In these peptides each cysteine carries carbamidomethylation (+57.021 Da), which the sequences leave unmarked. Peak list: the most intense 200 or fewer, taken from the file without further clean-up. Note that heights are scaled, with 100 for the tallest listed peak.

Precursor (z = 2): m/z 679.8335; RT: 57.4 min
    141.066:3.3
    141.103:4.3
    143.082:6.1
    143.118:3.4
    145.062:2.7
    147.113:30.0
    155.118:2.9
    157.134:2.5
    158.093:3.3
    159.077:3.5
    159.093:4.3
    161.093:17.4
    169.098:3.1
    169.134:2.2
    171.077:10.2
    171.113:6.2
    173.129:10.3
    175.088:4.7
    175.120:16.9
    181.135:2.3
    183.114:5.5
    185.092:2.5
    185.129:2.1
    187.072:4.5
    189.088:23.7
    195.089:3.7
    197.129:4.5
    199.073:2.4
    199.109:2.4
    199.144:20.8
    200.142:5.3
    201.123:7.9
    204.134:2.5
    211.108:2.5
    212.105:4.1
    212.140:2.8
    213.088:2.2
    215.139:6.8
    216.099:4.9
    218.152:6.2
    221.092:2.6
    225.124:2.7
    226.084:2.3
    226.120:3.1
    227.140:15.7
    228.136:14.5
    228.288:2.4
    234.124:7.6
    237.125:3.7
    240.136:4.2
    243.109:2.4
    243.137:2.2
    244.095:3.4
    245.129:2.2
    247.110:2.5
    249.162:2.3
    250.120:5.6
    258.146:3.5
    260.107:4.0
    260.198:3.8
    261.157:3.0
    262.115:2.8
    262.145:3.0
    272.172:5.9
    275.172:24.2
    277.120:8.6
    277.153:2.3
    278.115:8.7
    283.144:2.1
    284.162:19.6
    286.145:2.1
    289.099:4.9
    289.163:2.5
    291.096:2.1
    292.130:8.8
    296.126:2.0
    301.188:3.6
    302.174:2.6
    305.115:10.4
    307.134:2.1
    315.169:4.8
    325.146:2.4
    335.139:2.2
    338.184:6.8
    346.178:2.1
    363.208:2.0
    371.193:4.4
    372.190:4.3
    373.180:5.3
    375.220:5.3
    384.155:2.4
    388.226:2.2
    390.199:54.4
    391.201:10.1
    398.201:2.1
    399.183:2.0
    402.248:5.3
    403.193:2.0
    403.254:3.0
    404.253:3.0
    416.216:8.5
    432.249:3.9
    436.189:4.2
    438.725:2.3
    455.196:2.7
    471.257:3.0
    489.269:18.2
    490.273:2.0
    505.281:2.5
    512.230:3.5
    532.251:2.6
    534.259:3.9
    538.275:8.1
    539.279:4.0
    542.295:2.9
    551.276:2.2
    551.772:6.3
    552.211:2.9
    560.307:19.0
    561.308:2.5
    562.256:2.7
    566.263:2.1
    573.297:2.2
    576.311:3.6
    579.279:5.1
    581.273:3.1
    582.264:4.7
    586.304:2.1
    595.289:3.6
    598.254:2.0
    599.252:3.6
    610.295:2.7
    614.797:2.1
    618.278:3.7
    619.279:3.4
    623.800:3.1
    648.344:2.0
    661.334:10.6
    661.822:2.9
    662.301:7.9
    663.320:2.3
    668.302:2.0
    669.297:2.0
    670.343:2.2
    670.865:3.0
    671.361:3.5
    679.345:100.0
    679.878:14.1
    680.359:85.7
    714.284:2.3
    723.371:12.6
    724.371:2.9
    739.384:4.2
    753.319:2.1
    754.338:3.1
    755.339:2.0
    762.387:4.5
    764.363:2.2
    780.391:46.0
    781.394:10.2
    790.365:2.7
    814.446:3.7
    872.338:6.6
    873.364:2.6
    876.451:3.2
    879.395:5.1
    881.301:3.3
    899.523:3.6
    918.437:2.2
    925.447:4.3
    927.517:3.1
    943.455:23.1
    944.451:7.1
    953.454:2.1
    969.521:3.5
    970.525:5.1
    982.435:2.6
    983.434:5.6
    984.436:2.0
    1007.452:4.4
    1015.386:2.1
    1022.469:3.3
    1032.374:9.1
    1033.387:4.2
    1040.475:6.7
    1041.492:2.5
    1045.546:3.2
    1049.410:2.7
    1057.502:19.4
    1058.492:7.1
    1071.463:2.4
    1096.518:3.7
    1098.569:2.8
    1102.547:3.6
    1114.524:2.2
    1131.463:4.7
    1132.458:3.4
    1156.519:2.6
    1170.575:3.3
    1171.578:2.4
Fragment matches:
- y1 +K, 147.113
- y2 +A, 218.152
- y3 +G, 275.172
- y4 +N(deam), 390.199
- y5 +V, 489.269
- y6 +A, 560.307
- y7 +Y, 723.371
- y8 +G, 780.391
- y9 +Y, 943.455
- y10 +N, 1057.502
- y11 +L, 1170.575
- b2 +TS, 189.088
- b3 +L, 302.174
- b4 +N, 416.216
- b5 +Y, 579.279
- y2-H2O, 200.142
- y2-NH3, 201.123
- y3-NH3, 258.146
- y4-H2O, 372.190
- y10-NH3, 1040.475
- b2-H2O, 171.077
- b3-H2O, 284.162
- b4-H2O, 398.201
- b5-NH3, 562.256
- a2, 161.093
- int. AV-CO, 143.118
- int. AV, 171.113
- int. YG, 221.092
- int. LN, 228.136
- int. N(deam)GA, 244.095
- int. NY-CO, 250.120
- int. NY, 278.115
- int. GYA, 292.130
- int. SLN, 315.169
- int. NYG, 335.139
- int. YGY, 384.155
- int. LNY, 391.201
- int. YGYA, 455.196
- y5 isotope, 490.273
- y6 isotope, 561.308
- y7 isotope, 724.371
- y8 isotope, 781.394
- y9 isotope, 944.451
- y11 isotope, 1171.578
Putative peptide: TSLNYGYAVN(deam)GAK, very strong
PTMs: deamidation on N10 | Calculated mass: 1357.6514 Da | Intensity explained: 38% | Backbone bonds with an ion: 11 of 12 | Precursor neutral mass: 1357.652 Da

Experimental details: The analysed material came from Bombyx mori. Sample details: material: whole animal; time: pupa, day 3 post-pupation; stage: pupa. Cleaved with trypsin. The measurements used Orbitrap Exploris 480 as the mass spectrometer and HCD for fragmentation.